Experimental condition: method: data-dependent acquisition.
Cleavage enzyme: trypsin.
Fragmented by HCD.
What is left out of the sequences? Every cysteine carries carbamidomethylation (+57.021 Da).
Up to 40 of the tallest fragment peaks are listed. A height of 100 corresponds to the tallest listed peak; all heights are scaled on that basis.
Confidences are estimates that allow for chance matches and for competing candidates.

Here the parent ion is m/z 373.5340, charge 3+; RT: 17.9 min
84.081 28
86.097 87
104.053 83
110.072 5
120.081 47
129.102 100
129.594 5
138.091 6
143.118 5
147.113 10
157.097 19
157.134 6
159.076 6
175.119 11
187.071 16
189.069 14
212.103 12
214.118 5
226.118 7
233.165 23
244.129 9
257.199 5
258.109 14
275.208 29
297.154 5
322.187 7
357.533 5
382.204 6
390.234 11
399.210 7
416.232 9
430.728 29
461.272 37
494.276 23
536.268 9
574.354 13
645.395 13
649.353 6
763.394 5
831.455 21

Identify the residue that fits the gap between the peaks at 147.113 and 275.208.
The observed gap, 128.095, agrees with the residue mass of lysine (K), 128.095.

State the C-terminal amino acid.
K = lysine.

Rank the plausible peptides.
MGVGEAIADKK - 99%

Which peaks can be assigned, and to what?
{"y1-H2O": 129.10, "immonium L/I": 86.10, "immonium M": 104.05, "y4": 461.27, "y2": 275.21, "immonium K-NH3": 84.08, "y10++": 494.28, "y8": 831.46, "int(GV)": 157.10, "int(GE)": 187.07, "int(GEA)": 258.11, "b2": 189.07, "y5": 574.35, "y6": 645.40, "y3": 390.23, "y1": 147.11, "y8++": 416.23, "int(DK)": 244.13, "int(GE-CO)": 159.08, "y2-NH3++": 129.59, "int(GVG)": 214.12, "y2-H2O": 257.20}

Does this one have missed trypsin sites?
Cleavage did not occur after K10; the total is 1.

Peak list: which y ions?
y1, y2, y3, y4, y5, y6, y8 and y10.